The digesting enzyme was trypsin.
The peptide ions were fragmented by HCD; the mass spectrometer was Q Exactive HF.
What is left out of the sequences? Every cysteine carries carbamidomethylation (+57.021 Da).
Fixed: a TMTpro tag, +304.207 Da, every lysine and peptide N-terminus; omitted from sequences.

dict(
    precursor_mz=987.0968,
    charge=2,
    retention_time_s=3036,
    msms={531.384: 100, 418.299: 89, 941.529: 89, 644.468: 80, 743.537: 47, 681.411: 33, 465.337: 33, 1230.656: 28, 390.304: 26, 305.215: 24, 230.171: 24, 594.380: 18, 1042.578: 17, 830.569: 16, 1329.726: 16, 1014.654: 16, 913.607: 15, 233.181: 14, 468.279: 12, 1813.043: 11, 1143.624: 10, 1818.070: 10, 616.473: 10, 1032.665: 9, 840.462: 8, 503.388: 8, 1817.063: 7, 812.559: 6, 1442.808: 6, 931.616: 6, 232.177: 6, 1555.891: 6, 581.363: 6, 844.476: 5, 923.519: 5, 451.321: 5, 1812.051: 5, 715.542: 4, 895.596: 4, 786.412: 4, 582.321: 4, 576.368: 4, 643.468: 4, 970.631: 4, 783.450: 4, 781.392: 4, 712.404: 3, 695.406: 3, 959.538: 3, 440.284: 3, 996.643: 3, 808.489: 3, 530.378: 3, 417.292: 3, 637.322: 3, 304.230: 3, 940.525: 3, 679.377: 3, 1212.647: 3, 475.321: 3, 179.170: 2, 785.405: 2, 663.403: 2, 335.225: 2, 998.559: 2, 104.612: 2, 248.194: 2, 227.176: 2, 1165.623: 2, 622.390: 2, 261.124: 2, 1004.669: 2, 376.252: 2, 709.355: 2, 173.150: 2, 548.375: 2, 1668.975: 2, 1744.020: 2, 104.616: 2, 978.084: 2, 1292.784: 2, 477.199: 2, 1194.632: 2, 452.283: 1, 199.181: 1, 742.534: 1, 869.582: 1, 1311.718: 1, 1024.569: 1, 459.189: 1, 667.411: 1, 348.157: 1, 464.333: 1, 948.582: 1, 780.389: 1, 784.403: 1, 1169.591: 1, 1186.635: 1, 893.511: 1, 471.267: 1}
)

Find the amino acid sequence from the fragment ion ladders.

Taking the precursor at m/z 987.0968 with its charge of 2+, we get a neutral mass of 1972.179 Da.

y ladder (C-terminus first), start = water + proton (19.018):
y1 451.321: +432.303 = K(+304.21)
y2 594.380: +143.059 = E(+14.02)
y3 681.411: +87.031 = S
y4 844.476: +163.065 = Y
y5 941.529: +97.053 = P
y6 1042.578: +101.049 = T
y7 1143.624: +101.046 = T
y8 1230.656: +87.032 = S
y9 1329.726: +99.070 = V
y10 1442.808: +113.082 = L/I
y11 1555.891: +113.083 = L/I
MH+ exceeds the last y ion by 417.30, corresponding to L/I with the terminal +304.21

b series, reading in from the N-terminus, initial value a proton (1.007):
b1 418.299: +417.292 = L/I with the terminal +304.21
b2 531.384: +113.085 = L/I
b3 644.468: +113.084 = L/I
b4 743.537: +99.069 = V
b5 830.569: +87.032 = S
b6 931.616: +101.047 = T
b7 1032.665: +101.049 = T
b9 1292.784: +260.119 = a mass that would fit L/I + M(+15.99), or P + Y
Last b ion to whole peptide (MH+, less water): 662.39 = unidentified residues

Peptide match LLIVSTTPYSE(+14.02)K; calc. mass 1972.174 Da. Telling L from I takes more than these masses.

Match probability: 0.90
Fragment annotation: [(199.181, "internal LI-CO"), (227.176, "internal LI"), (261.124, "internal PY"), (305.215, "tag ion"), (348.157, "internal PYS"), (390.304, "a1"), (418.299, "b1"), (451.321, "y1"), (503.388, "a2"), (531.384, "b2"), (576.368, "y2-H2O"), (594.380, "y2"), (616.473, "a3"), (644.468, "b3"), (663.403, "y3-H2O"), (681.411, "y3"), (715.542, "a4"), (743.537, "b4"), (812.559, "b5-H2O"), (830.569, "b5"), (844.476, "y4"), (913.607, "b6-H2O"), (923.519, "y5-H2O"), (931.616, "b6"), (941.529, "y5"), (978.084, "precursor-H2O++"), (1004.669, "a7"), (1014.654, "b7-H2O"), (1024.569, "y6-H2O"), (1032.665, "b7"), (1042.578, "y6"), (1143.624, "y7"), (1212.647, "y8-H2O"), (1230.656, "y8"), (1292.784, "b9"), (1311.718, "y9-H2O"), (1329.726, "y9"), (1442.808, "y10"), (1555.891, "y11")]